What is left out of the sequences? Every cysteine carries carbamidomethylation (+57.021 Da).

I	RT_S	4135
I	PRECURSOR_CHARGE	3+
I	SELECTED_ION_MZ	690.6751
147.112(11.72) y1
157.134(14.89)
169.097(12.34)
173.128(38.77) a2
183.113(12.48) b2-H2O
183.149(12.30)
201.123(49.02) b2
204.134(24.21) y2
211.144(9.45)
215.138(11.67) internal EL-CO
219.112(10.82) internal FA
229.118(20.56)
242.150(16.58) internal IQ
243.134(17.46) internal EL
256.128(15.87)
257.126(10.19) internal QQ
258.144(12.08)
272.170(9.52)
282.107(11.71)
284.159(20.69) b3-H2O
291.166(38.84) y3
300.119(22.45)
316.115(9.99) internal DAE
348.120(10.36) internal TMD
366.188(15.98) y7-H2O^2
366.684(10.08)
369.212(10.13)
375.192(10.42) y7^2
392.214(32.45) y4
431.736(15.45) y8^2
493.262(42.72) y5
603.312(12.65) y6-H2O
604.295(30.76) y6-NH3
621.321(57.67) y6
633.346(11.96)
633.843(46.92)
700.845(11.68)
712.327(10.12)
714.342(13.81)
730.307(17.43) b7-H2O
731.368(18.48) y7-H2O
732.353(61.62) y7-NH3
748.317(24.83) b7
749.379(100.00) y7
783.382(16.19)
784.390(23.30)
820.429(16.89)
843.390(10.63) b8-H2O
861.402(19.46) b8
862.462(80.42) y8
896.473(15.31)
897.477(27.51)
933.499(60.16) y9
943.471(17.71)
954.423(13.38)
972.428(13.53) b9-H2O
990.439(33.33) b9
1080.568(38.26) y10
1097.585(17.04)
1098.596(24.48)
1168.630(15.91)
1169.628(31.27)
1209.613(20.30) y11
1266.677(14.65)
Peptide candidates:
  VTTMDAELEFAIQQTTSGK | firm
Molecular formula: C88H144N22O33S
Calculated mass: 2068.9987 Da
Matched intensity: 67%
Cleavages seen: 13 of 18

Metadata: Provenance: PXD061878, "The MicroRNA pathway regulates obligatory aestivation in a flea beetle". The sample under study is from Psylliodes chrysocephalus. Whole bodies of four females pooled, urea/thiourea extraction, chloroform/methanol precipitation, trypsin digestion in RapiGest, C18 StageTip cleanup; nano-LC reversed phase on Q Exactive HF, data-dependent top-10 HCD, label-free quantification in MaxQuant. Recorded for this sample: material: whole body, adult females (pool of 4). The digesting enzyme was trypsin. MS/MS fragmentation: HCD.